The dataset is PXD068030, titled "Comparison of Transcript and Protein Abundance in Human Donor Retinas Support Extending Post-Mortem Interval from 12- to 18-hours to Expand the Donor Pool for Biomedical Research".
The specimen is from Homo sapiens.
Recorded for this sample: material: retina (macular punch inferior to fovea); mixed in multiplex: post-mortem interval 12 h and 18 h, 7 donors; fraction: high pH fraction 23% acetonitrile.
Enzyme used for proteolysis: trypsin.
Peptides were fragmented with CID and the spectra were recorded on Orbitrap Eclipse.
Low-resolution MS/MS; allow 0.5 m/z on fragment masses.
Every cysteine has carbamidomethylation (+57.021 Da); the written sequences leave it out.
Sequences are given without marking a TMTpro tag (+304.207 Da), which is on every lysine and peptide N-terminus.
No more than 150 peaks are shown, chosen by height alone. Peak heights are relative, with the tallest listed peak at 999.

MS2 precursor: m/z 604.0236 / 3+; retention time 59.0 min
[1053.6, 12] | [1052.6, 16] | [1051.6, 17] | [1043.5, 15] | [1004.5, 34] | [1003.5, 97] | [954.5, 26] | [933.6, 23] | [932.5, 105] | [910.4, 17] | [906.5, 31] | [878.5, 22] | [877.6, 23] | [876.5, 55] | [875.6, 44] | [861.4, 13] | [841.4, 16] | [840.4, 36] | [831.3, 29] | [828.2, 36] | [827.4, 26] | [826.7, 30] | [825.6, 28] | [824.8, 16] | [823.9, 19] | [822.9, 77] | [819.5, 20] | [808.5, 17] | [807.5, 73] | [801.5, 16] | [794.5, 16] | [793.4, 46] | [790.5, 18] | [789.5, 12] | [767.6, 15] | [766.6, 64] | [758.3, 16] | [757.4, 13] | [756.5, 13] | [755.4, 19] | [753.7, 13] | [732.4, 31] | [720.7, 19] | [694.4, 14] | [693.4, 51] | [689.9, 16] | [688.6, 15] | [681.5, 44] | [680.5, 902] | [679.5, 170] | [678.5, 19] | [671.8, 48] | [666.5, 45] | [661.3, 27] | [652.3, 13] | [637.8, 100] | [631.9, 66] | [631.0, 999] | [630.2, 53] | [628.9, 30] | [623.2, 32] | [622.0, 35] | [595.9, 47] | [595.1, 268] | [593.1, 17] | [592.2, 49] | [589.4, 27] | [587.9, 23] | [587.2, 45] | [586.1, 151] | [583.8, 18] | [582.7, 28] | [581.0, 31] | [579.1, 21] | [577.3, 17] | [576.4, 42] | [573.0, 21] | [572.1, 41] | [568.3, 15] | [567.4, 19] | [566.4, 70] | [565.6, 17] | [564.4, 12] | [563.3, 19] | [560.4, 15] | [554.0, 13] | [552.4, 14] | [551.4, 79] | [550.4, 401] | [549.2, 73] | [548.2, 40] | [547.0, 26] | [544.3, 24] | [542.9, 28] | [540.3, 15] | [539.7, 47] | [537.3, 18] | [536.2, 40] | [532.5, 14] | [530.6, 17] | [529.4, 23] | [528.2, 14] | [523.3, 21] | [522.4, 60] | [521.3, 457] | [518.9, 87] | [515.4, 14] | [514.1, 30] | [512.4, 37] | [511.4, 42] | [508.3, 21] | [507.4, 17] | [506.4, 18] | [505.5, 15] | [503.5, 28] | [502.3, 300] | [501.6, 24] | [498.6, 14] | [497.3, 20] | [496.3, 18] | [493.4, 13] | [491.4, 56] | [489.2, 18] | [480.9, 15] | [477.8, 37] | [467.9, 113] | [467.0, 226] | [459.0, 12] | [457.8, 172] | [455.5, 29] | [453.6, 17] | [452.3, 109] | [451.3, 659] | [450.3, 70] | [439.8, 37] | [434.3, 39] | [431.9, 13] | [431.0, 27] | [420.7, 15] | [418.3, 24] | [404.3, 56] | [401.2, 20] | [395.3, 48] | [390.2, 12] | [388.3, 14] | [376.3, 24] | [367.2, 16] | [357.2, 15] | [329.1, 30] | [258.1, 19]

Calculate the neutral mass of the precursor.
It is 1809.049 Da, since (m/z − 1.00728) × 3 gives that value.

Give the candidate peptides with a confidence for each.
ELGQSLAQEVK 99%

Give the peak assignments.
m/z 631.0: b9++
m/z 680.5: b10++
m/z 451.3: y1
m/z 550.4: y2
m/z 502.3: b7++
m/z 595.1: y8-H2O++
m/z 467.0: b6++
m/z 457.8: b6-H2O++
m/z 679.5: y3
m/z 452.3: y1 iso1
m/z 932.5: b6
m/z 1003.5: b7
m/z 551.4: y2 iso1
m/z 807.5: y4
m/z 1004.5: b7 iso1
m/z 732.4: b4
m/z 933.6: b6 iso1
m/z 808.5: y4 iso1

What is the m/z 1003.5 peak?
The peak at m/z 1003.5 is the ion b7, which here means the first 7 residues (ELGQSLA), charge 1+.